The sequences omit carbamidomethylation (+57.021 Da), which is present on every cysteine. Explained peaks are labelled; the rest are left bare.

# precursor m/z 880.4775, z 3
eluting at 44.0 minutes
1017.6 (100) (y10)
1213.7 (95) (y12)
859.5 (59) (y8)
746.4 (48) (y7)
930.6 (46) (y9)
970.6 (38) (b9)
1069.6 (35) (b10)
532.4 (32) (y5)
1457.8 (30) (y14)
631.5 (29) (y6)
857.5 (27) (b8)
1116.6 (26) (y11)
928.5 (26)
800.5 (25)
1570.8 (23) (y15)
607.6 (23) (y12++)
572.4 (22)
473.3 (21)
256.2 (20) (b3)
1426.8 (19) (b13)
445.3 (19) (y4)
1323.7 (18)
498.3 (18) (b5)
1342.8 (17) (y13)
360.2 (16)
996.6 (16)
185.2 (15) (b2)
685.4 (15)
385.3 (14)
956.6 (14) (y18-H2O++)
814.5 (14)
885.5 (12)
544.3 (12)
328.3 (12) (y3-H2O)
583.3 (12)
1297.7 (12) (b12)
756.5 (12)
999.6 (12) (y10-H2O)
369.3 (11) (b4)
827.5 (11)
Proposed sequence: ALALEPDFLVLDEPVSALDVSVQAK - 99%
PTMs: none; Calculated monoisotopic mass: 2638.4105 Da; Share of listed intensity explained: 76%; Residues whose order the peaks leave open: A1-L2, P6-F8, V22-K25

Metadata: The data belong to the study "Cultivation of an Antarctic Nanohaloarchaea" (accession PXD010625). Sample details: run type: fraction series; organism: Candidatus Nanohaloarchaeum antarcticus with Halorubrum lacusprofundi (enrichment co-culture); material: cells (whole cell protein extract); extract: SDS-PAGE gel slice, in-gel trypsin digest; fraction: gel slice below 52 kDa. Protease used: trypsin. Source instrument: Orbitrap Fusion Lumos. Fragment masses are of low resolution, good to about 0.5 m/z.